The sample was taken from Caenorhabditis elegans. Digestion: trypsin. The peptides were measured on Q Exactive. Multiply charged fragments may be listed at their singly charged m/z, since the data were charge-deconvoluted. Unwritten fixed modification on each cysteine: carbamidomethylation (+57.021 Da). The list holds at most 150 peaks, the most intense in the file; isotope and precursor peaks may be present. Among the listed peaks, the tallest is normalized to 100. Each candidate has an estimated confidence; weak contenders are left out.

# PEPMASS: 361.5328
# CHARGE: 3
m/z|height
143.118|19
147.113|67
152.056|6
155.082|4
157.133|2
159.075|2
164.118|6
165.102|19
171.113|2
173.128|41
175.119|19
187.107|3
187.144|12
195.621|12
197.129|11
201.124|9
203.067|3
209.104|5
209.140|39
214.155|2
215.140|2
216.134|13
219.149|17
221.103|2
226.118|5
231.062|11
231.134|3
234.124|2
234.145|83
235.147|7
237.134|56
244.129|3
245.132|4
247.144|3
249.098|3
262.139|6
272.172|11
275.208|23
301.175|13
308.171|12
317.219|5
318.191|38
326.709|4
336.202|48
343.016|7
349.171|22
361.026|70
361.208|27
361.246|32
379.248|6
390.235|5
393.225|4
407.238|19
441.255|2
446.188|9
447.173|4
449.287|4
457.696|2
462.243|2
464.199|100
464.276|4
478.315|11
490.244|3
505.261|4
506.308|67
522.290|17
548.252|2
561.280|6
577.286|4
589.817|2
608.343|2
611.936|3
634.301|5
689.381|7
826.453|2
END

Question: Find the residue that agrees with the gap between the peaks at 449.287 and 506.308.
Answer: Peak-to-peak difference 57.021; matches glycine (G), residue mass 57.021.

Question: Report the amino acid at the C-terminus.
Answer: Lysine, K.

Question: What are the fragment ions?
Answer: int. LG-CO at 143.118, y1 at 147.113, int. LG at 171.113, int. DS at 203.067, a2 at 209.140, y2-H2O at 216.134, int. N[Deamidated]D at 231.062, y2 at 234.145, y2+i at 235.147, b2 at 237.134, b3-H2O at 318.191, b3 at 336.202, y3 at 349.171, y4-H2O at 446.188, y4-NH3 at 447.173, b4 at 449.287, y4 at 464.199, a5 at 478.315, b5 at 506.308, y5 at 577.286, y6 at 634.301

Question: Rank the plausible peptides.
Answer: HVVLGIN[Deamidated]DSK
How sure: 99%
Alternatives: none

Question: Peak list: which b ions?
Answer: b2, b3, b4 and b5.